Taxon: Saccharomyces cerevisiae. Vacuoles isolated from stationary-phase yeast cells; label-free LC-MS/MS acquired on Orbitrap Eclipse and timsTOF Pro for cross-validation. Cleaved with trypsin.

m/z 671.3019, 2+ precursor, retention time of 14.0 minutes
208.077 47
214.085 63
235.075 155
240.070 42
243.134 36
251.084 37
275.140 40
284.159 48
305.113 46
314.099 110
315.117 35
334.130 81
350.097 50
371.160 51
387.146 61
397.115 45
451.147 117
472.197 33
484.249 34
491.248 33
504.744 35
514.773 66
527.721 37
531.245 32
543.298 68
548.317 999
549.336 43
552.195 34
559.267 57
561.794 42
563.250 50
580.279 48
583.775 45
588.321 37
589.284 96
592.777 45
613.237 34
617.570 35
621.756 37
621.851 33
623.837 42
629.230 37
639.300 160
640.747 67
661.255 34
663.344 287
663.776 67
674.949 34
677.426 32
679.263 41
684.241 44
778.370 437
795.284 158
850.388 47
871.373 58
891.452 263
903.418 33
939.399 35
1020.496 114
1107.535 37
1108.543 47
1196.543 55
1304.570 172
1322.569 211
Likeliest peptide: M(ox)SSELDDPYLR
Conf.: 99%
Modifications: oxidation on M1 | Calculated monoisotopic mass: 1340.5918 Da | Error: -1.9 ppm | Bonds covered: 6 of 10 | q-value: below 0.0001 | From protein: SEH-associated protein 4 (SEA4, P38164) | Stretches of unproven order: M1-S2, P8-R11
Assignments:
208.077 47 unknown
214.085 63 unknown
235.075 155 b(2)+
240.070 42 unknown
243.134 36 internal EL
251.084 37 unknown
275.140 40 unknown
284.159 48 unknown
305.113 46 unknown
314.099 110 unknown
315.117 35 unknown
334.130 81 unknown
350.097 50 unknown
371.160 51 unknown
387.146 61 unknown
397.115 45 unknown
451.147 117 b(4)+
472.197 33 unknown
484.249 34 unknown
491.248 33 unknown
504.744 35 unknown
514.773 66 unknown
527.721 37 unknown
531.245 32 unknown
543.298 68 unknown
548.317 999 y(4)+
549.336 43 unknown
552.195 34 unknown
559.267 57 unknown
561.794 42 unknown
563.250 50 unknown
580.279 48 unknown
583.775 45 unknown
588.321 37 unknown
589.284 96 unknown
592.777 45 unknown
613.237 34 unknown
617.570 35 unknown
621.756 37 unknown
621.851 33 unknown
623.837 42 unknown
629.230 37 unknown
639.300 160 precursor-CH4SO++
640.747 67 unknown
661.255 34 unknown
663.344 287 y(5)+
663.776 67 unknown
674.949 34 unknown
677.426 32 unknown
679.263 41 b(6)+
684.241 44 unknown
778.370 437 y(6)+
795.284 158 unknown
850.388 47 unknown
871.373 58 unknown
891.452 263 y(7)+
903.418 33 unknown
939.399 35 unknown
1020.496 114 y(8)+
1107.535 37 y(9)+
1108.543 47 y(9)+ 13C
1196.543 55 unknown
1304.570 172 unknown
1322.569 211 unknown